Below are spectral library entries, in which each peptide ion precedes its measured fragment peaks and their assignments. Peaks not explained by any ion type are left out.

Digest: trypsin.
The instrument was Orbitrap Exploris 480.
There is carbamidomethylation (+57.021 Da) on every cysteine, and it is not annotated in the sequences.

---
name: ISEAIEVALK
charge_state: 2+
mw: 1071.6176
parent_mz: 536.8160
peakList:
- m_z: 129.102
  rel_int: 37
  assignment: "y1-H2O"
- m_z: 130.086
  rel_int: 14
  assignment: "y1-NH3"
- m_z: 147.113
  rel_int: 29
  assignment: "y1"
- m_z: 173.128
  rel_int: 30
  assignment: "a2"
- m_z: 183.113
  rel_int: 10
  assignment: "b2-H2O"
- m_z: 201.124
  rel_int: 24
  assignment: "b2"
- m_z: 260.197
  rel_int: 17
  assignment: "y2"
- m_z: 288.119
  rel_int: 12
  assignment: "internal SEA"
- m_z: 300.155
  rel_int: 6
  assignment: "internal EVA"
- m_z: 312.157
  rel_int: 8
  assignment: "b3-H2O"
- m_z: 314.171
  rel_int: 7
  assignment: "internal EAI"
- m_z: 331.234
  rel_int: 19
  assignment: "y3"
- m_z: 401.205
  rel_int: 8
  assignment: "b4"
- m_z: 413.240
  rel_int: 12
  assignment: "internal AIEV"
- m_z: 430.302
  rel_int: 27
  assignment: "y4"
- m_z: 443.214
  rel_int: 6
  assignment: "internal EAIE"
- m_z: 559.351
  rel_int: 22
  assignment: "y5"
- m_z: 672.428
  rel_int: 21
  assignment: "y6"
- m_z: 743.470
  rel_int: 40
  assignment: "y7"
- m_z: 854.497
  rel_int: 6
  assignment: "y8-H2O"
- m_z: 872.509
  rel_int: 46
  assignment: "y8"
- m_z: 959.541
  rel_int: 100
  assignment: "y9"
Conf.: 0.99